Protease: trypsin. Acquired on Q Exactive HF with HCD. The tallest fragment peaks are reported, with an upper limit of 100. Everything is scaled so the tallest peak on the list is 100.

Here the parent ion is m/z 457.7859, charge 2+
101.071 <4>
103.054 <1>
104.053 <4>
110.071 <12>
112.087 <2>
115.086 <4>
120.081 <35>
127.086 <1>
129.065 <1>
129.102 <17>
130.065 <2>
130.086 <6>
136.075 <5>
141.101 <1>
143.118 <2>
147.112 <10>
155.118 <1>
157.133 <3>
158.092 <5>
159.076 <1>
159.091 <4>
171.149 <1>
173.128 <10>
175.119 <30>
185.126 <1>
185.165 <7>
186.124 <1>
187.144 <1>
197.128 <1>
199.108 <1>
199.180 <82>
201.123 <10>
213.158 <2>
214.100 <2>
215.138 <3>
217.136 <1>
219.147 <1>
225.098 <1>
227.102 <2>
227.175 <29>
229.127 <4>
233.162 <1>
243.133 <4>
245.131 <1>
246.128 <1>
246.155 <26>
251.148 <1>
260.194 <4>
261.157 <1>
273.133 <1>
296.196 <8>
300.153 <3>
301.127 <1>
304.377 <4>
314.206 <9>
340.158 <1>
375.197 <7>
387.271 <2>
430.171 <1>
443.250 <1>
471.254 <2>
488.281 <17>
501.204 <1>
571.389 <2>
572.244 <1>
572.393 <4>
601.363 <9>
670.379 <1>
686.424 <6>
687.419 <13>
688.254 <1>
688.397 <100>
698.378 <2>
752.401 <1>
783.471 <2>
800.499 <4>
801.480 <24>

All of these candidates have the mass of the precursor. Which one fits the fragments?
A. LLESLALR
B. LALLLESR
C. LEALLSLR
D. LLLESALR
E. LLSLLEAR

Best fit: E

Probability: 99%
Fragment annotation:
y6	688.397
a2	199.180
y1	175.119
b2	227.175
y2	246.155
y7	801.480
y4	488.281
internal LS	201.123
internal LS-CO	173.128
b3	314.206
y5	601.363
b3-H2O	296.196
y3	375.197
y1-NH3	158.092
y2-NH3	229.127
internal LE	243.133
internal LE-CO	215.138
y7-H2O	783.471
y4-NH3	471.254
immonium R-NH3	112.087
internal SLLE	443.250